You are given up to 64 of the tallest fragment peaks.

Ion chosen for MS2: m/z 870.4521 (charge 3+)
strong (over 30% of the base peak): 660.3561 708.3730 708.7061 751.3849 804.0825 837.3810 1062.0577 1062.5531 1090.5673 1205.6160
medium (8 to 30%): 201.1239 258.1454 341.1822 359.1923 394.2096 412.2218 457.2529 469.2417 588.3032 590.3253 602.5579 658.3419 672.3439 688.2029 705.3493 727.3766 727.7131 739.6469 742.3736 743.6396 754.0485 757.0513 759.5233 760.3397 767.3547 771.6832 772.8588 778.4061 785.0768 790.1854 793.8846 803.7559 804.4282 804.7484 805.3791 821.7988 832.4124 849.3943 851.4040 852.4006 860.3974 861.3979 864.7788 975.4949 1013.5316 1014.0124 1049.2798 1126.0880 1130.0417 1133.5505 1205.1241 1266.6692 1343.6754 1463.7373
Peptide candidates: {"SLGTAGPPSAVKAEPATGGKGDPLSSEK": "90%"}
Modified residues: none
Precursor error: +0.0 ppm
Matched intensity: 45%
Bond coverage: 10 of 27
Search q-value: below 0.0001
Protein: G protein-regulated inducer of neurite outgrowth 1 (GPRIN1, Q7Z2K8)
Protein positions: 499-526
Taxon: Homo sapiens
Residues whose order the peaks leave open: S1-L2, P8-E14, P15-A16, T17-K20, G21-D22, P23-K28
Annotated peaks: 201.1239 (b2); 258.1454 (b3); 341.1822 (b4-H2O); 359.1923 (b4); 412.2218 (b5-H2O); 469.2417 (b6-H2O); 588.3032 (y12^2); 660.3561 (y6); 672.3439 (y14^2); 832.4124 (y8); 864.7788 (prec-NH3^3); 975.4949 (b22^2); 1013.5316 (y21^2); 1062.0577 (y22^2); 1062.5531 (y22^2+i); 1090.5673 (y23^2); 1126.0880 (y24^2); 1205.1241 (y26^2); 1205.6160 (y26^2+i); 1266.6692 (b14); 1343.6754 (y14)

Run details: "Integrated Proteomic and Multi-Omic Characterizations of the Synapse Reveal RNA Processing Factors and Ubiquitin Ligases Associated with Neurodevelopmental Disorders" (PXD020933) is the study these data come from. Species in the dataset: Homo sapiens and Mus musculus. Protease used: trypsin. The measurements used Q Exactive as the mass spectrometer and HCD for fragmentation.